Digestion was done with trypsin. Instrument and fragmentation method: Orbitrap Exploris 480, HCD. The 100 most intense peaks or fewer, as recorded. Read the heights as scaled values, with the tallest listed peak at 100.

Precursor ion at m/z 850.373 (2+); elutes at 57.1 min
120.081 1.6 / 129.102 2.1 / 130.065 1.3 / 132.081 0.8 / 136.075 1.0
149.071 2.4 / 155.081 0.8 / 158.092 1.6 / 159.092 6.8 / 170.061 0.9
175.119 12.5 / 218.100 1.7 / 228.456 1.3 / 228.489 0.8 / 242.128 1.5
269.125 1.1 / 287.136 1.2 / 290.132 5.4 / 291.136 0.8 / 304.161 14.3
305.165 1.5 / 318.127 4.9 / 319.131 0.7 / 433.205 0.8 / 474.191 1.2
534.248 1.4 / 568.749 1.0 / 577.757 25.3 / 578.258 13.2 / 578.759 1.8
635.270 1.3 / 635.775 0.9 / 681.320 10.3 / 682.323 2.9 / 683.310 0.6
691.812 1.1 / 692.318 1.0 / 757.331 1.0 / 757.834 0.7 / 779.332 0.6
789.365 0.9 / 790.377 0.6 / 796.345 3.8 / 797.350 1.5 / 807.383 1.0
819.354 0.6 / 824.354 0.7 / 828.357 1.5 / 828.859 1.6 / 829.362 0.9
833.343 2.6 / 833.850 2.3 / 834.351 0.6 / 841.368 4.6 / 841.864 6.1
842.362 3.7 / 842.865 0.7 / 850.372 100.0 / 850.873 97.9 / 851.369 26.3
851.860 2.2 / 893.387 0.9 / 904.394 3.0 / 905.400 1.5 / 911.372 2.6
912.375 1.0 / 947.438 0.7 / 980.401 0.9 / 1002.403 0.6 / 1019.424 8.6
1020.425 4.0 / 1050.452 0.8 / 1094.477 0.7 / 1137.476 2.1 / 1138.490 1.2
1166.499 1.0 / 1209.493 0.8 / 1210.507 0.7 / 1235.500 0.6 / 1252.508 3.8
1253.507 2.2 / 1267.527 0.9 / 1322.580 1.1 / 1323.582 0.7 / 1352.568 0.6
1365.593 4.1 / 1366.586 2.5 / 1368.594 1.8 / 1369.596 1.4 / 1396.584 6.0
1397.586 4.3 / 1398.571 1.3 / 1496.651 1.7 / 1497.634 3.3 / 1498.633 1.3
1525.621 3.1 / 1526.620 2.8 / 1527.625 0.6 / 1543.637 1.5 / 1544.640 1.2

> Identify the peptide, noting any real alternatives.
1. WMIDSRDDFTEER: 0.99

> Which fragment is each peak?
850.372: prec^2; 850.873: prec^2 13C; 851.369: prec^2 13C2; 577.757: y(9)^2; 304.161: y(2); 578.258: y(9)^2 13C; 175.119: y(1); 681.320: y(5); 1019.424: b(8); 159.092: W immonium; 841.864: prec-NH3^2; 1396.584: b(11); 290.132: a(2); 318.127: b(2); 841.368: prec-H2O^2; 1397.586: b(11) 13C; 1365.593: y(11)-NH3; 1020.425: b(8) 13C; 796.345: y(6); 1252.508: y(10)-NH3; 842.362: prec-NH3^2 13C; 1497.634: a(12); 1525.621: b(12); 904.394: b(7); 682.323: y(5) 13C; 1526.620: b(12) 13C; 911.372: y(7); 1366.586: y(11)-NH3 13C; 1253.507: y(10)-NH3 13C; 1137.476: y(9)-NH3; 578.759: y(9)^2 13C2; 1368.594: a(11); 158.092: y(1)-NH3; 120.081: F immonium; 797.350: y(6) 13C; 905.400: b(7) 13C; 305.165: y(2) 13C; 534.248: y(4); 1369.596: a(11) 13C; 1498.633: a(12) 13C; 635.270: y(10)^2; 1138.490: a(9); 474.191: internal-DSRD; 287.136: y(2)-NH3; 691.812: y(11)^2; 757.331: y(12)^2; 692.318: y(11)^2 13C; 912.375: y(7) 13C; 568.749: y(9)-H2O^2; 1166.499: b(9); 789.365: b(6); 635.775: y(10)^2 13C; 1267.527: b(10); 291.136: a(2) 13C; 433.205: y(3); 1050.452: y(8)-NH3; 757.834: y(12)^2 13C; 319.131: b(2) 13C; 842.865: prec-NH3^2 13C2; 1527.625: b(12) 13C2; 1002.403: b(8)-NH3

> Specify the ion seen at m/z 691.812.
The signal at m/z 691.812 is annotated y(11)^2: the last 11 residues (IDSRDDFTEER), charge 2+.

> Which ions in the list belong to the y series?
y1, y2, y3, y4, y5, y6, y7, y9, y10, y11 and y12.

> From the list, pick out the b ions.
b2, b6, b7, b8, b9, b10, b11 and b12.

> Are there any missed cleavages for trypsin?
After R6; 1 in total.